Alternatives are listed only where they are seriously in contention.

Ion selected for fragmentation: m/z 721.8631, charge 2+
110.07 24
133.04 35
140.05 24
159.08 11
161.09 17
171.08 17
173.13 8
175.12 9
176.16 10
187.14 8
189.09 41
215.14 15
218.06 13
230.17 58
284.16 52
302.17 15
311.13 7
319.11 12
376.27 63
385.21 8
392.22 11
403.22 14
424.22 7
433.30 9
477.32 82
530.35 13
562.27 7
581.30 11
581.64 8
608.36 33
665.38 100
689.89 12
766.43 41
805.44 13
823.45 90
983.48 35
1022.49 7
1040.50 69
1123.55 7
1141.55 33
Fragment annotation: 376.27 is y(1) +K(+229.16), 477.32 is y(2) +T, 608.36 is y(3) +M, 665.38 is y(4) +G, 766.43 is y(5) +T, 823.45 is y(6) +G, 983.48 is y(7) +C(+57.02), 1040.50 is y(8) +G, 1141.55 is y(9) +T, 189.09 is b(2) +TS, 302.17 is b(3) +L, 403.22 is b(4) +T, 805.44 is y(6)-H2O, 1022.49 is y(8)-H2O, 1123.55 is y(9)-H2O, 562.27 is y(9)-H2O²⁺, 171.08 is b(2)-H2O, 284.16 is b(3)-H2O, 385.21 is b(4)-H2O, 161.09 is a(2), 159.08 is TG internal, 187.14 is LT-CO internal, 215.14 is LT internal, 218.06 is GC(+57.02) internal, 319.11 is TGC(+57.02) internal, 133.04 is imm C(cam), 230.17 is cleaved tag
Peptide candidates:
#1 TSLTGC(+57.02)GTGMTK(+229.16) (99%)
Mods: carbamidomethylation on C6 and a TMT 6/10/11-plex tag on K12 | Mass error: +0.6 ppm | Organism: Nematostella vectensis | Observed mass: 1441.712 Da

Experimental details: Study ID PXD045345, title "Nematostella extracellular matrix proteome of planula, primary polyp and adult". The origin of the sample is Nematostella vectensis. The sample: material: decellularized mesoglea (extracellular matrix). The enzyme used for digestion was trypsin. Instrument | Q Exactive.